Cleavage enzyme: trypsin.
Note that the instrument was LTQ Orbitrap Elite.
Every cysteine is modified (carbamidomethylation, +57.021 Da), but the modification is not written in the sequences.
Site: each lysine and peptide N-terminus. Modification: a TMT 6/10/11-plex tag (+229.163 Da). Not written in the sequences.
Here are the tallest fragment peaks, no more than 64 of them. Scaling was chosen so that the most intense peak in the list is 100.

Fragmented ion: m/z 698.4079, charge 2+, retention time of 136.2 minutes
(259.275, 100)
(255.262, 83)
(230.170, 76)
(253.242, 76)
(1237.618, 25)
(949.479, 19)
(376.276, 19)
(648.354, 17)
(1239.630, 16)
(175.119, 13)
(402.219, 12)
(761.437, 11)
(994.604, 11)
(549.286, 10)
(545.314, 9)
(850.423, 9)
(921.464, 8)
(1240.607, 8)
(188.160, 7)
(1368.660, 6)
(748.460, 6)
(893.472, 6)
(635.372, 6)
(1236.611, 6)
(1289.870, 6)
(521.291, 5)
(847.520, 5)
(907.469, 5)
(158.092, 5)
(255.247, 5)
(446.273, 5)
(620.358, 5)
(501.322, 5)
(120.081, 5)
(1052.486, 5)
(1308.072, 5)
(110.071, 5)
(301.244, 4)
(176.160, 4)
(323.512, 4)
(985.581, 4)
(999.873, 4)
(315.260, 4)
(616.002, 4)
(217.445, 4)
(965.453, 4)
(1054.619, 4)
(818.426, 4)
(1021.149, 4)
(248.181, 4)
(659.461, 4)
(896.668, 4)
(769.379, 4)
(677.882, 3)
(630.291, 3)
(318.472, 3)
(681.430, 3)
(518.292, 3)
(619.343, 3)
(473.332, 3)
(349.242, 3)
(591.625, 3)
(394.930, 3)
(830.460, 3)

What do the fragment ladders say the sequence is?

Charge 2+ and m/z 698.4079 put the neutral mass of the precursor at 1394.801 Da.

For the y series, read from the C-terminus and start from water plus a proton (19.018):
y1 376.276: +357.258 = K(+229.16)
y3 635.372: +259.096 = maybe C(+57.02) + V, or M + Q; order not shown
y4 748.460: +113.088 = L/I
y5 847.520: +99.060 = V
y6 994.604: +147.084 = F
Interval from the last y ion to the full peptide (MH+): 401.20 = maybe D + G, after taking off the terminal +229.16; order not shown

b series, read from the N-terminus, starting from a proton (1.007):
b2 402.219: +401.212 = maybe D + G, after taking off the terminal +229.16; order not shown
b3 549.286: +147.067 = F
b4 648.354: +99.068 = V
b5 761.437: +113.083 = L/I
b6 921.464: +160.027 = C(+57.02)
Step from the final b ion to the whole peptide (MH+ - H2O): 456.33 = maybe K(+229.16) + V; order not shown

b 921.464 plus y 376.276 differs from the neutral mass plus two protons by 99.08 = V

Partial sequence: [401.212 Da]FVLCVK. Mass does not tell L from I, so L stands for either.

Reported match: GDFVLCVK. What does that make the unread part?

Gap 401.212 -> [TMT6plex]-GD (401.211)
Its calculated mass is 1394.800 Da, and the precursor gives 1394.801.

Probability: 0.99
Marked peaks:
- 120.081: immonium F
- 230.170: whole tag
- 376.276: y1
- 402.219: b2
- 521.291: a3
- 549.286: b3
- 620.358: a4
- 635.372: y3
- 648.354: b4
- 748.460: y4
- 761.437: b5
- 847.520: y5
- 893.472: a6
- 921.464: b6
- 994.604: y6